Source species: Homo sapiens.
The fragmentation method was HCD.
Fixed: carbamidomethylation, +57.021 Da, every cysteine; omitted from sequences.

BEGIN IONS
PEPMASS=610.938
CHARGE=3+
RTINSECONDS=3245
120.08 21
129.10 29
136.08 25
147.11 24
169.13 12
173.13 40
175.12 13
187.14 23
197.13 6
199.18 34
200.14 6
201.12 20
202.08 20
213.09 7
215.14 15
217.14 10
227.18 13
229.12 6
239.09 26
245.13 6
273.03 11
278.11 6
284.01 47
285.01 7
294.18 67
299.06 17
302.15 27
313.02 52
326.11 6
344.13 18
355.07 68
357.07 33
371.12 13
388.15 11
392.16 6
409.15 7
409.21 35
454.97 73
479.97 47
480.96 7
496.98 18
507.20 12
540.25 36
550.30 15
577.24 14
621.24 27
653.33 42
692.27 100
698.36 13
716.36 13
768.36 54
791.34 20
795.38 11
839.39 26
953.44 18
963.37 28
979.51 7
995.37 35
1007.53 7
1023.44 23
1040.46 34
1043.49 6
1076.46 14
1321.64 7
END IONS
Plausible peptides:
* N[Deamidated]PMYNAVSNADLMDFK (confidence 99%)
PTMs: deamidation on N1
Elemental formula: C79H119N19O27S2
Peak annotations: 120.08 F immonium, 129.10 y1-H2O, 136.08 Y immonium, 147.11 y1, 213.09 b2, 294.18 y2, 326.11 b3-H2O, 344.13 b3, 388.15 internal SNAD, 392.16 internal PMY, 409.15 internal MYN, 409.21 y3, 540.25 y4, 577.24 internal PMYNA, 621.24 b5, 653.33 y5, 692.27 b6, 768.36 y6, 791.34 b7, 839.39 y7, 953.44 y8, 1023.44 y9-NH3, 1040.46 y9